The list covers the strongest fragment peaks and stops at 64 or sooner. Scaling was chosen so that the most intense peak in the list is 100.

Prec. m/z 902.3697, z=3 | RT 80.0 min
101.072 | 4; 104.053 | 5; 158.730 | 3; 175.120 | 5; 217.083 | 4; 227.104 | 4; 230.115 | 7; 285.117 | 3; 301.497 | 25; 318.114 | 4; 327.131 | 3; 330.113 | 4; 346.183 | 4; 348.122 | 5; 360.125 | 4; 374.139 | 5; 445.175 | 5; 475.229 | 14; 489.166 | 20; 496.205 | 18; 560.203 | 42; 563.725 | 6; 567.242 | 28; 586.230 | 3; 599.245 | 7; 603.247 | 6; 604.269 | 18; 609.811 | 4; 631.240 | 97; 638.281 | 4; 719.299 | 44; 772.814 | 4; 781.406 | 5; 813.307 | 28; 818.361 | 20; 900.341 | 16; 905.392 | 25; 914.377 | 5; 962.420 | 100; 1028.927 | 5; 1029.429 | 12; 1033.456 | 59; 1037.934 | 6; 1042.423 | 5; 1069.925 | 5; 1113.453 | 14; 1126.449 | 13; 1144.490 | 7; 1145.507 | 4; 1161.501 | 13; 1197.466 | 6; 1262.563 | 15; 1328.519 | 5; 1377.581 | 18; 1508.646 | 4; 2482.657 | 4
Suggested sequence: DPM[+15.9949]EAAPDGPEAMDTQAGSVDEENGR - 99%
Mods: oxidation on M3; Error: +0.3 ppm; Matched intensity: 83%; Bonds covered: 19 of 25; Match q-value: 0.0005; Order not shown by the fragments: D1-M3, P7-G9, P10-E11, N24-G25
Marked peaks: 175.120 is y(1), 346.183 is y(3), 475.229 is y(4), 604.269 is y(5), 719.299 is y(6), 818.361 is y(7), 905.392 is y(8), 962.420 is y(9), 1033.456 is y(10), 1161.501 is y(11), 1262.563 is y(12), 1377.581 is y(13), 1508.646 is y(14), 1037.934 is y(20)(2+), 360.125 is b(3), 489.166 is b(4), 560.203 is b(5), 631.240 is b(6), 900.341 is b(9), 1126.449 is b(11), 1197.466 is b(12), 1328.519 is b(13), 1144.490 is y(11)-NH3, 1028.927 is y(20)-H2O(2+), 1029.429 is y(20)-NH3(2+), 496.205 is b(5)-CH4SO, 567.242 is b(6)-CH4SO, 603.247 is a(6), 217.083 is internal DT, 227.104 is internal PE, 230.115 is internal TQ, 318.114 is internal AMD, 330.113 is internal M[+15.9949]EA-H2O, 348.122 is internal M[+15.9949]EA, 374.139 is internal PM[+15.9949]E, 445.175 is internal PM[+15.9949]EA, 101.072 is imm Q, 104.053 is imm M

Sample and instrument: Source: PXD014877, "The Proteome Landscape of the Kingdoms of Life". Experimental condition: organism: Gallus gallus; fraction: high-pH fraction 7. The peptides result from digestion with trypsin. These are HCD spectra acquired on Q Exactive.